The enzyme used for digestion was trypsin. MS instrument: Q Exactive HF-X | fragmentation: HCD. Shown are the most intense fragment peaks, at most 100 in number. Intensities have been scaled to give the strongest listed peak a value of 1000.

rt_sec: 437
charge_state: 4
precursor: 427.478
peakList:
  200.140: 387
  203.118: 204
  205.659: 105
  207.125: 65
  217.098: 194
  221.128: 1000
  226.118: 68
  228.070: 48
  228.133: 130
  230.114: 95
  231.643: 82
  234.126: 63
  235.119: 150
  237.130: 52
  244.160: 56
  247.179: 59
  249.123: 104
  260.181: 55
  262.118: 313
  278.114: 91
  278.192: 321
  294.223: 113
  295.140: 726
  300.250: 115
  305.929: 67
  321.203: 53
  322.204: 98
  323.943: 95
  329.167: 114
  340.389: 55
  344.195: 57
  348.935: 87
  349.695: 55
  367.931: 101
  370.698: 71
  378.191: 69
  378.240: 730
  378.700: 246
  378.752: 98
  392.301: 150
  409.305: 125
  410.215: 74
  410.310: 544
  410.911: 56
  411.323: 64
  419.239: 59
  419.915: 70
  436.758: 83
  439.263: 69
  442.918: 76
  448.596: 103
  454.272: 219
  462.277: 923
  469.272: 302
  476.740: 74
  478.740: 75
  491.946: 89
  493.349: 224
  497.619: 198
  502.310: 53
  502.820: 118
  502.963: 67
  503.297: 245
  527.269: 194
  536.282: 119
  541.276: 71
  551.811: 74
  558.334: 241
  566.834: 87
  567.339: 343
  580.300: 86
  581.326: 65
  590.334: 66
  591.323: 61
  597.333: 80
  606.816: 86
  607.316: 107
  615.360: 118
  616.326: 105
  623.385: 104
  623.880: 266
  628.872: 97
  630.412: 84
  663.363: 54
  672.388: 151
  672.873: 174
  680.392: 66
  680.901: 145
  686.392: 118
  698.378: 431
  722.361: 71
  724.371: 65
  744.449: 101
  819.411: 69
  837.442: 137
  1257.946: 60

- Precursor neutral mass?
  1705.883 Da, obtained as 4 × (m/z − 1.00728).

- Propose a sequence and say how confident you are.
  1. TFNLEK(+4)QNHT(ph)PR(+6)K(+4) [0.99]

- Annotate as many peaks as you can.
  205.659 -> y3^2, 221.128 -> a2, 247.179 -> y4-H3PO4^2, 249.123 -> b2, 392.301 -> y3-H2O, 410.310 -> y3, 436.758 -> y7-H3PO4^2, 476.740 -> y7-H2O^2, 493.349 -> y4-H3PO4, 502.820 -> y8-H3PO4^2, 551.811 -> y8^2, 567.339 -> y9-H3PO4^2, 591.323 -> y4, 607.316 -> y9-H2O^2, 616.326 -> y9^2, 623.880 -> y10-H3PO4^2, 630.412 -> y5-H3PO4, 672.873 -> y10^2, 680.901 -> y11-H3PO4^2, 744.449 -> y6-H3PO4